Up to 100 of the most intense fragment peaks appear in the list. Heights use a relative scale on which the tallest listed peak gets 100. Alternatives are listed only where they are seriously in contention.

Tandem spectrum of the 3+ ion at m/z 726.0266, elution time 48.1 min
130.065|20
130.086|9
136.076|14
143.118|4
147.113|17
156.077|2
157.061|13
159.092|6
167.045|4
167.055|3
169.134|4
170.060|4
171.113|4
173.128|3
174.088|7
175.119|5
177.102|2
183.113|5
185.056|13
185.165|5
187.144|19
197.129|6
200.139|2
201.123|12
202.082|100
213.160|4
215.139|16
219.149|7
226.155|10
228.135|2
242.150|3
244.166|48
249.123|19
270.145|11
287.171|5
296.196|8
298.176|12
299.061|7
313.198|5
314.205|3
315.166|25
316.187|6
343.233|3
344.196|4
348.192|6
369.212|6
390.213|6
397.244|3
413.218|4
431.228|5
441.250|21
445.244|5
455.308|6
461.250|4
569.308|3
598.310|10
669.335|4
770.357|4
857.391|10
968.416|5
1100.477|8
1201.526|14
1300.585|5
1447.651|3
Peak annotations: y1 = 147.113, y3 = 390.213, y4 = 461.250, y5 = 598.310, y7 = 770.357, y8 = 857.391, y10 = 1100.477, y11 = 1201.526, y12 = 1300.585, y13 = 1447.651, b2 = 202.082, b3 = 315.166, y1-NH3 = 130.086, y9-NH3 = 968.416, b2-NH3 = 185.056, a2 = 174.088, a3 = 287.171, int VT-CO = 173.128, int VT-H2O = 183.113, int IV-CO = 185.165, int TI-CO = 187.144, int TI-H2O = 197.129, int NI-CO = 200.139, int VT = 201.123, int IV = 213.160, int TI = 215.139, int NI = 228.135, int TF = 249.123, int IVT-H2O = 296.196, int TIT-H2O = 298.176, int IVT = 314.205, int TIT = 316.187, int TFV = 348.192, imm(W) = 159.092
Suggested sequence: SNIVTITFVTDQSGDHAGWK [almost certain]
Chemical formula: C96H146N26O32
Precursor mass error: -0.8 ppm
Intensity explained: 62%
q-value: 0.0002
From protein: Complement C1s subcomponent (MASP2, F6YAM5)
Protein positions: 271-290
Taxon: Equus caballus
Measured neutral mass: 2175.058 Da
Residues the ladder does not order: S1-N2, V4-T7, D11-Q12, G14-D15, G18-W19

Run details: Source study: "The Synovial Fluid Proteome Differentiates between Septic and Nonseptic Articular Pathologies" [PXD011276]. The sample derives from Equus caballus. Sample details: material: synovial fluid; health: osteoarthritis; extract: ProteoMiner low-abundance protein enrichment, on-bead tryptic digest. Cleaved with trypsin. Analysis was carried out on Q Exactive.